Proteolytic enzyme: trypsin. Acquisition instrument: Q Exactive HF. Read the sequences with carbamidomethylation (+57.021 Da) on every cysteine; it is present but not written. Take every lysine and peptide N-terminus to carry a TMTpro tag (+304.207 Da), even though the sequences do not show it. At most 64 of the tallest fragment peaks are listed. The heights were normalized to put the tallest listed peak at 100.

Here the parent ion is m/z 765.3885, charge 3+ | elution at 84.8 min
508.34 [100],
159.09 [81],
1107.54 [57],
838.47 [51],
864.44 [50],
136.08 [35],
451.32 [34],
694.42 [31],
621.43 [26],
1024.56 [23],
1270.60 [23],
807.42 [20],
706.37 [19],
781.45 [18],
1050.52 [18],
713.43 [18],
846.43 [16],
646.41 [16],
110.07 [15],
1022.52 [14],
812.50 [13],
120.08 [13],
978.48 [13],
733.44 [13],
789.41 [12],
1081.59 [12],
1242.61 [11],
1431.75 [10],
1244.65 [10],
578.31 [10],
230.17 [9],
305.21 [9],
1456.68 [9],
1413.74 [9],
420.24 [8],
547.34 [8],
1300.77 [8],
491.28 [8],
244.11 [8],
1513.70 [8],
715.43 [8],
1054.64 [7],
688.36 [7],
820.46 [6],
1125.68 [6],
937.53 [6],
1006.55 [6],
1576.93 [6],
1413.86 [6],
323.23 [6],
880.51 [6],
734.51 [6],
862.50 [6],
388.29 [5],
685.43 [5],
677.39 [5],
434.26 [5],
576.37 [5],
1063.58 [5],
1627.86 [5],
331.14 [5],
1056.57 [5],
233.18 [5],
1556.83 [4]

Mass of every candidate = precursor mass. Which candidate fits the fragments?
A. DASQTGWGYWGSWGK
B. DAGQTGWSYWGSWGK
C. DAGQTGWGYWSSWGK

A
Number of matched b and y ions: 18 for A, 12 for B and 7 for C.

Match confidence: confident
Fragment ions: y2 (508.34), imm W (159.09), b8 (1107.54), y5 (838.47), b6 (864.44), imm Y (136.08), y1 (451.32), y3 (694.42), y6 (1024.56), b9 (1270.60), b5 (807.42), b4 (706.37), y4 (781.45), b7 (1050.52), b6-H2O (846.43), a7 (1022.52), b5-H2O (789.41), a9 (1242.61), y8 (1244.65), b3 (578.31), whole tag (305.21), b10 (1456.68), b1 (420.24), b2 (491.28), internal GW (244.11), b11 (1513.70), b4-H2O (688.36), y5-H2O (820.46), y6-H2O (1006.55), y3-NH3 (677.39), internal WGS (331.14)
Looks chimeric with: EIVSFGSGYGGNSLLGK/3 at m/z 765.09, with b2 (547.34), y3 (621.43), b3 (646.41), b4 (733.44), y4 (734.51), b5 (880.51), b6 (937.53), b8 (1081.59)